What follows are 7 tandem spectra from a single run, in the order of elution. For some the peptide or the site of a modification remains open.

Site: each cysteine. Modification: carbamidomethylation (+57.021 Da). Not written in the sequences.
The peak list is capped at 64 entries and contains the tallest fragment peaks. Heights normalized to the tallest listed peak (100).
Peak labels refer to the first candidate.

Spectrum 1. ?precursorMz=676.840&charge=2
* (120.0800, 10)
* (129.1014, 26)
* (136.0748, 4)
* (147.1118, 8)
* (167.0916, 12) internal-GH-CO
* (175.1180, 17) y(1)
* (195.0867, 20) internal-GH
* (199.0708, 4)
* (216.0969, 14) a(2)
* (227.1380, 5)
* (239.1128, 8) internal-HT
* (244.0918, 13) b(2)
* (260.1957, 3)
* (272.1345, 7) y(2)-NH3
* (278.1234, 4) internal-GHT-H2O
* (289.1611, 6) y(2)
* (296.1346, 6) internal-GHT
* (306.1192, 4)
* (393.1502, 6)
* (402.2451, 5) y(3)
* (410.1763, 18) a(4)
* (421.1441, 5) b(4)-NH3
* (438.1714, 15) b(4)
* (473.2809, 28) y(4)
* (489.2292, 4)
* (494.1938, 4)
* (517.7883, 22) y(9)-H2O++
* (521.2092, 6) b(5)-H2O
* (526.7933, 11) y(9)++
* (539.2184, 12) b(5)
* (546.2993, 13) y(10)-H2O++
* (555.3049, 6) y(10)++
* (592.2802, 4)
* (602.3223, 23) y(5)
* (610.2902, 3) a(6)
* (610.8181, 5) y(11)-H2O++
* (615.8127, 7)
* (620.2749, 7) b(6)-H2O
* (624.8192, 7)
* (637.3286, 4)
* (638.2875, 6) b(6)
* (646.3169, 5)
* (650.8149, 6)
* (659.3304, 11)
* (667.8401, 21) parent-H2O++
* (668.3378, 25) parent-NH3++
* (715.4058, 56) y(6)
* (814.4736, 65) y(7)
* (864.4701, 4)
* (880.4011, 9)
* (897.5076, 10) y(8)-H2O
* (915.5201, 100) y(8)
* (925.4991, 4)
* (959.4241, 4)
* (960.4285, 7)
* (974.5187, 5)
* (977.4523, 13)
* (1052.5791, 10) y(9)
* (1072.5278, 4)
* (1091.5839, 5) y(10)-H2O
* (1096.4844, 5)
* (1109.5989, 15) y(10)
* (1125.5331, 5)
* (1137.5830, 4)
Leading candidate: NEGHTVIEAINR - highly likely

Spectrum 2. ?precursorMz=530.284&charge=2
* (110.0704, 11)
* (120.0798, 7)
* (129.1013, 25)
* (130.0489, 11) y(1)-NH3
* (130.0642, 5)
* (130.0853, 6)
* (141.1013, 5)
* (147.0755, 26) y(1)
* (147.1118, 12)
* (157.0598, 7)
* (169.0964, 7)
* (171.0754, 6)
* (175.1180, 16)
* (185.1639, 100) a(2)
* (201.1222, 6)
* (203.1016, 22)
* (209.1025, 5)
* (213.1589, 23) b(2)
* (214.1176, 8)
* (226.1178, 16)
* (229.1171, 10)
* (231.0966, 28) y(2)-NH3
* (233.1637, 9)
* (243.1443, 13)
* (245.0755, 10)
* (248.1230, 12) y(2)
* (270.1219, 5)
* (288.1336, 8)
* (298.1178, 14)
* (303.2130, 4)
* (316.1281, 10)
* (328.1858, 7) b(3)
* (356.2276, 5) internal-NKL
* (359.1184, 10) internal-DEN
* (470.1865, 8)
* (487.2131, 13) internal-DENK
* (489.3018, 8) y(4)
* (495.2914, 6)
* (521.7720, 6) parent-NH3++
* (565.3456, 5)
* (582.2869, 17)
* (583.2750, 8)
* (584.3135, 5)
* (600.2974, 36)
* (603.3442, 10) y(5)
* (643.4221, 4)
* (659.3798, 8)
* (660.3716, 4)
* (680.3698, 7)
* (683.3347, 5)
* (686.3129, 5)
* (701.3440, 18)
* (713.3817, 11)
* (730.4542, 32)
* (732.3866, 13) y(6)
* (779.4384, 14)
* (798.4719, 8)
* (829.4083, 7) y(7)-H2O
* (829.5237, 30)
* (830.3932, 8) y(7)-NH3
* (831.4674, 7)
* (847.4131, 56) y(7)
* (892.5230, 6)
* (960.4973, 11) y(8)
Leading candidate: VLDENKLTQ - almost certain
Another precursor seems to contribute: APIVDYVRK, charge 2, m/z 530.81; its peaks: y(1) 147.11, b(2) 169.10, y(2) 303.21, y(4) 565.35, y(5) 680.37, y(6) 779.44, y(7) 892.52

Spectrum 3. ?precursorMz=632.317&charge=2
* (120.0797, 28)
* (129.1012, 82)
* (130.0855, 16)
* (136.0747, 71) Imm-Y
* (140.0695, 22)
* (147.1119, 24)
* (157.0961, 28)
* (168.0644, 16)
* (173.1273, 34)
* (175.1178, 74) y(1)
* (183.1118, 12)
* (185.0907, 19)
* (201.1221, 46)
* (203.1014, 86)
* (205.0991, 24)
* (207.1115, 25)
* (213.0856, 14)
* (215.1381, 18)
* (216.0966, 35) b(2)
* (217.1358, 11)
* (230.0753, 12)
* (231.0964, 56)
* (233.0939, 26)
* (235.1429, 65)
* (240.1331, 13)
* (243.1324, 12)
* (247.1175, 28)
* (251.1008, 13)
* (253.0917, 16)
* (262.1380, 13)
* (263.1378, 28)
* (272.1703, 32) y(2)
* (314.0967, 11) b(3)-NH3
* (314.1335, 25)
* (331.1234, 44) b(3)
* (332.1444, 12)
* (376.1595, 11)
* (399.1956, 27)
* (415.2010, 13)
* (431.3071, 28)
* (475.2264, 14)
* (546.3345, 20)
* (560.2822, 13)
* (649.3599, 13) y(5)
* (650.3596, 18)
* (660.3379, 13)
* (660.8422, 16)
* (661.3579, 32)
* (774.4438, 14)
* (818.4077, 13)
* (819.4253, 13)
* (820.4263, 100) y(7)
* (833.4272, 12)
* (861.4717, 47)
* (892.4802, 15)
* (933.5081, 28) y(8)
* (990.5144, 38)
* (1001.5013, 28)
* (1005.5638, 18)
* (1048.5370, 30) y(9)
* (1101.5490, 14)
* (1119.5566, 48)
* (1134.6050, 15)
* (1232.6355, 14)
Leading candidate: TNDIGNTLYPR - highly likely

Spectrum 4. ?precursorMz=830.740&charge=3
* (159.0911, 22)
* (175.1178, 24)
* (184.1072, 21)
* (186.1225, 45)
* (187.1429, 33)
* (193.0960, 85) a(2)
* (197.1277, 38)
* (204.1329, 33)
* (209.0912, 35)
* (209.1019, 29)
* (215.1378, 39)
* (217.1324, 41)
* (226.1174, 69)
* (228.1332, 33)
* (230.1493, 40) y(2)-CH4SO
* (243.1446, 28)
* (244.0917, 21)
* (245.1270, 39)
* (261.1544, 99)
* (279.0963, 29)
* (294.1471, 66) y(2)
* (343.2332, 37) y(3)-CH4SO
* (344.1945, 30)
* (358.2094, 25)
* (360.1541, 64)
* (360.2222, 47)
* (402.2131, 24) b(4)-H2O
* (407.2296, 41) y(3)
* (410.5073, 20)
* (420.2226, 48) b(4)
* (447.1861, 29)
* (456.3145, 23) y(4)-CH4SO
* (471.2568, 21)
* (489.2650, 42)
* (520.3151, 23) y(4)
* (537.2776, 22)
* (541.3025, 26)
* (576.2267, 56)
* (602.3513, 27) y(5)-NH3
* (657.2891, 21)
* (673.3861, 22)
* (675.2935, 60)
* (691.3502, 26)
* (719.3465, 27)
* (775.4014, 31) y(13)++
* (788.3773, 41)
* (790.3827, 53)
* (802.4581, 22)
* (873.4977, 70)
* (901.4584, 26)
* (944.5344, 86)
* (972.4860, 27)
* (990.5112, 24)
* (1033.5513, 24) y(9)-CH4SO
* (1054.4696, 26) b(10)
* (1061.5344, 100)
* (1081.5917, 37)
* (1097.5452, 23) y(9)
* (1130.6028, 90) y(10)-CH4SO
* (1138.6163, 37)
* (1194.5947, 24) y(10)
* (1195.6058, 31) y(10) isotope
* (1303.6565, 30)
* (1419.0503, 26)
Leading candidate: GYKAGADDYLNKPFDSEVLLM[+15.9949]K - highly likely

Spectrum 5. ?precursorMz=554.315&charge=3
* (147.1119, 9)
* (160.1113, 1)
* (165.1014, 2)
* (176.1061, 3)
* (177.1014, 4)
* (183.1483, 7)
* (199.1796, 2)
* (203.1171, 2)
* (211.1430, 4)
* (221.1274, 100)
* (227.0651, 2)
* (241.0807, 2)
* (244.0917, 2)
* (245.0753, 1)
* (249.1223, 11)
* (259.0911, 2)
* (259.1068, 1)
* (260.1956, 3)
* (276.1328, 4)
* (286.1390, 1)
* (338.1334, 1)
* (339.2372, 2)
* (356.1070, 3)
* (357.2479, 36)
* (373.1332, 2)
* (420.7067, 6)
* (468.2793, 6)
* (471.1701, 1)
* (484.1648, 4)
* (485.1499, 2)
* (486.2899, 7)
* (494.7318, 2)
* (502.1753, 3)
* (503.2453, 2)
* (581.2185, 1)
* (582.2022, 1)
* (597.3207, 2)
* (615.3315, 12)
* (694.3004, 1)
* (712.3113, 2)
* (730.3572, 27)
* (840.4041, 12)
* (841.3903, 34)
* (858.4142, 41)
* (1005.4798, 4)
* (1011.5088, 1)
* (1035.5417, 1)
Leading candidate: no peptide assigned

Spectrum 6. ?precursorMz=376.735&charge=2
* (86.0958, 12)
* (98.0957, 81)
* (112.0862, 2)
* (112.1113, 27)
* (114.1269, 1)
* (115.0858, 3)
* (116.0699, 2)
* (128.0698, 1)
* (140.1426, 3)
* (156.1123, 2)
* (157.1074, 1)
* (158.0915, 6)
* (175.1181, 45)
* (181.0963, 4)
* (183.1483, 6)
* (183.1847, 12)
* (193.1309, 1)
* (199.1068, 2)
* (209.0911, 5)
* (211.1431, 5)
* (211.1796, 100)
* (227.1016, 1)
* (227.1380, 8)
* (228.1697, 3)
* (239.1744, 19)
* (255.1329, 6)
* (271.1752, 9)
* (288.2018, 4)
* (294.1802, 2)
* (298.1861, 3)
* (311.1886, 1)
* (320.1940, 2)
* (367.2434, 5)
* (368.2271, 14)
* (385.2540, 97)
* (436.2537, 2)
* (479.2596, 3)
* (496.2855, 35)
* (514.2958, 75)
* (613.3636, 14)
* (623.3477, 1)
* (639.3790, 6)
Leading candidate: no reliable match

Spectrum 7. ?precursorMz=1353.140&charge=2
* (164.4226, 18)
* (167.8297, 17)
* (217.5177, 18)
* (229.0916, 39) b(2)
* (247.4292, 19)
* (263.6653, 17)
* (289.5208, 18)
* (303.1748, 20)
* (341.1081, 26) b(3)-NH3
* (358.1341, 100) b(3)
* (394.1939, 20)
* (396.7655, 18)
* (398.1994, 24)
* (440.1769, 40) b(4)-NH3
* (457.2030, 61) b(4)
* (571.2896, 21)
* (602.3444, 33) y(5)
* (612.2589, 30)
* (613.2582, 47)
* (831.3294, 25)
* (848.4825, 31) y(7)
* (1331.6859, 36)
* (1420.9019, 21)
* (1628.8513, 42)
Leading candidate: NNEVLIETEDGFTM[+15.9949]TFFVNELVK - about even

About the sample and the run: Sample species: Flavobacterium johnsoniae UW101. Sample details: strain: UW101; material: soluble fraction; extract: SDS-PAGE gel bands, trypsin digest. Peptides were generated by digestion with trypsin. The data come from Orbitrap Fusion Lumos.